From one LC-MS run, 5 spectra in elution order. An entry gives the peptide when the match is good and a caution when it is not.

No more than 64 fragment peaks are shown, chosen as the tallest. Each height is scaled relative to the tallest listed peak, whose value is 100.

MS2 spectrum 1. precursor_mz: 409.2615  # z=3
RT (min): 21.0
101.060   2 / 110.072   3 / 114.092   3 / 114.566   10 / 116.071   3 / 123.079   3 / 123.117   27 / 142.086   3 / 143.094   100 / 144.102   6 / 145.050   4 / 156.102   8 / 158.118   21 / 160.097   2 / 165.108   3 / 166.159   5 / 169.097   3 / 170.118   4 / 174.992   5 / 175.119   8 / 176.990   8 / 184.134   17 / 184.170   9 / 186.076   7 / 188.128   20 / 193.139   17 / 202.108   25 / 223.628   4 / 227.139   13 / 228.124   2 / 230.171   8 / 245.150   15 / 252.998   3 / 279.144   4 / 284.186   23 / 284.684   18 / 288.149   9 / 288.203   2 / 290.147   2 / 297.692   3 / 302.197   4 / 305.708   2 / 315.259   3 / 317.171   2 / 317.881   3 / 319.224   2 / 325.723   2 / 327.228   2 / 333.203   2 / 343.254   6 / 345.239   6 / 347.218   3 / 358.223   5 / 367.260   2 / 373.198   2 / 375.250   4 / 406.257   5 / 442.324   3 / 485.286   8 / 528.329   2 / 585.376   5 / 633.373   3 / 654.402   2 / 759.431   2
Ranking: no peptide assigned

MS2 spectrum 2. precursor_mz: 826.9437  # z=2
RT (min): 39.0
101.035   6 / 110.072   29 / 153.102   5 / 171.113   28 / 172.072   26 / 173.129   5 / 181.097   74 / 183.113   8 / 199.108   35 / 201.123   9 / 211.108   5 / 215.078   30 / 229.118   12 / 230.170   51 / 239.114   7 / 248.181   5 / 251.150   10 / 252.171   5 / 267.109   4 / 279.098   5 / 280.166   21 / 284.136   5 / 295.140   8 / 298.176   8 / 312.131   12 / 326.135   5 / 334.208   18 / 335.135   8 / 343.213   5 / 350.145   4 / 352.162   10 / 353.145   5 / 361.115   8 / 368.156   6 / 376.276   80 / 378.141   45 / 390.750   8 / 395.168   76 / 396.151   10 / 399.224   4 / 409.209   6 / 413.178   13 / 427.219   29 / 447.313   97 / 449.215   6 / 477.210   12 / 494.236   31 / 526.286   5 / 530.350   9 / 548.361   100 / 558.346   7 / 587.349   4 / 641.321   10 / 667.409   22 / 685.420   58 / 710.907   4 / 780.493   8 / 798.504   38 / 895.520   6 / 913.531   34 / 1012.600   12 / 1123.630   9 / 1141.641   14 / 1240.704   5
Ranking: unknown

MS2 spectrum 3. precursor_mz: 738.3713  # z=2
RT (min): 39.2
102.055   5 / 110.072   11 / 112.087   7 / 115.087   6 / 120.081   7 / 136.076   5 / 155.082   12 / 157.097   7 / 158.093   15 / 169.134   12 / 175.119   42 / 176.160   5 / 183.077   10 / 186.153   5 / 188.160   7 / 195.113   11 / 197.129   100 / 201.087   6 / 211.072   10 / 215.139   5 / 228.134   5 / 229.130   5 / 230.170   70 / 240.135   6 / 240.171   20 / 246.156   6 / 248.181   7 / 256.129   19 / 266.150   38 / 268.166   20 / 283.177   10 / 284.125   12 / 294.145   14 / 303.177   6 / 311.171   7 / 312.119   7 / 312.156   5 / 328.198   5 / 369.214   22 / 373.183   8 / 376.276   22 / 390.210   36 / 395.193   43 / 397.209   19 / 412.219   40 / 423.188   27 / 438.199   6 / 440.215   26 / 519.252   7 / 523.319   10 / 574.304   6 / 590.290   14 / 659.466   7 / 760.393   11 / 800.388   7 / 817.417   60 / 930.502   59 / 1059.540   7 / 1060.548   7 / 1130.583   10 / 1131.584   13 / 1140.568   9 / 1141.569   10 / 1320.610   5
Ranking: unidentified

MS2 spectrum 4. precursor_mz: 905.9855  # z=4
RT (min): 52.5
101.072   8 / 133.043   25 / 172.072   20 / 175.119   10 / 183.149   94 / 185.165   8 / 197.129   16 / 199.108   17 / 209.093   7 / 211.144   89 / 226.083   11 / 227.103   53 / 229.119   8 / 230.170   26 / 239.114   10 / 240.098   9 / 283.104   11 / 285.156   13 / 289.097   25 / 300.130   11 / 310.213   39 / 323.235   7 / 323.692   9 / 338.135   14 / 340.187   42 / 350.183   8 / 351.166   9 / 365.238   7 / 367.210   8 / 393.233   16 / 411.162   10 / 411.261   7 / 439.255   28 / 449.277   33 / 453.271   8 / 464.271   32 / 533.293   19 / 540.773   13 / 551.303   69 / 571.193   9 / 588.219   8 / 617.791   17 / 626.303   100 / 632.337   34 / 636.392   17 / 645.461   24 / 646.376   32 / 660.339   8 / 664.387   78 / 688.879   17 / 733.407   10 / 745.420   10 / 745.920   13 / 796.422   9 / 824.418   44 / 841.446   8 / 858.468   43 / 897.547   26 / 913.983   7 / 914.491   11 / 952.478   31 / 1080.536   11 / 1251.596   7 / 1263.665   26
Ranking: unknown

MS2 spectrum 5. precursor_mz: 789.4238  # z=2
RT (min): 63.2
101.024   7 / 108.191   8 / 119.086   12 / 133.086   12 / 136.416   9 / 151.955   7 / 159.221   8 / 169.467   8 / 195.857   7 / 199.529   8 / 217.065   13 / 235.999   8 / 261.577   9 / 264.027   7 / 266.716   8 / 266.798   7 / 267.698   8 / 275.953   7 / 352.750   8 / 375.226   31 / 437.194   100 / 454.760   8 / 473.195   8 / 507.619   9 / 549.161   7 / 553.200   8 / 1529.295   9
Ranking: no reliable match

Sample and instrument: Origin (species): Mus musculus. Conditions of this sample: strain: C57BL/6 background; material: tibialis anterior muscle; health: mixed: healthy and Duchenne muscular dystrophy models; multiplexed genotypes: wild type, mdx, mdx52 (3 mice each); fraction: IEF fraction 47. Enzyme: trypsin. Run on Q Exactive, fragmented with HCD.